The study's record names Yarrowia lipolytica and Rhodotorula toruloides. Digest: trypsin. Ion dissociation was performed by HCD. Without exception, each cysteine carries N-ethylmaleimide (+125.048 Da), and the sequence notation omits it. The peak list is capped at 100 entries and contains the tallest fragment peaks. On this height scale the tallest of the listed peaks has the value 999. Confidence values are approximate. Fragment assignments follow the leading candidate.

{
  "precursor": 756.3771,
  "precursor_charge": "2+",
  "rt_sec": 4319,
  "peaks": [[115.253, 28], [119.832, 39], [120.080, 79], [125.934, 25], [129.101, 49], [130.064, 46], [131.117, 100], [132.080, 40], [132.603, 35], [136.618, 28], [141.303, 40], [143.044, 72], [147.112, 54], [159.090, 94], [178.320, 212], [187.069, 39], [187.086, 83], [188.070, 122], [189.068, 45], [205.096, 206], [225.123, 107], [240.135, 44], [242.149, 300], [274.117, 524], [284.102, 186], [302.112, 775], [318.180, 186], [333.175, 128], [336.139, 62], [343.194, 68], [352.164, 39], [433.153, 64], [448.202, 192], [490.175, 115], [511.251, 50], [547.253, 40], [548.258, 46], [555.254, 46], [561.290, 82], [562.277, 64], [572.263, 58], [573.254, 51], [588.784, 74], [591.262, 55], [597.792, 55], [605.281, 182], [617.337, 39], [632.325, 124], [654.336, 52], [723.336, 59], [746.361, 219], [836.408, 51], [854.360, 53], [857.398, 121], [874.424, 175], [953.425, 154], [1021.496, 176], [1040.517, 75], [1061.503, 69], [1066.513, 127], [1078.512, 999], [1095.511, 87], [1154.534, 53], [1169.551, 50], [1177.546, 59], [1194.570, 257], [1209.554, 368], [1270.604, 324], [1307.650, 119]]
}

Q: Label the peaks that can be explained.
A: 159.090: imm. W; 187.086: y(1)-H2O+; 205.096: y(1)+; 225.123: b(2)-NH3+; 242.149: b(2)+; 318.180: y(2)+; 343.194: b(3)+; 511.251: b(5)-H2O+; 548.258: b(10)++; 588.784: b(11)-H2O++; 597.792: b(11)++; 654.336: b(12)++; 1040.517: y(9)+; 1095.511: b(10)+; 1169.551: y(10)+; 1177.546: b(11)-NH3+; 1194.570: b(11)+; 1270.604: y(11)+; 1307.650: b(12)+

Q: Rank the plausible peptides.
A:
1. LQTEGSDNHLVLW (confident)

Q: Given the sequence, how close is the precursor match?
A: Theoretical m/z = 756.3781, thus error = -1.3 ppm.

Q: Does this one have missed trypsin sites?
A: There are none.

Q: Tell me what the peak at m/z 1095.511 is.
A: m/z 1095.511 is assigned as b(10)+, that is, the first 10 residues (LQTEGSDNHL), charge 1+.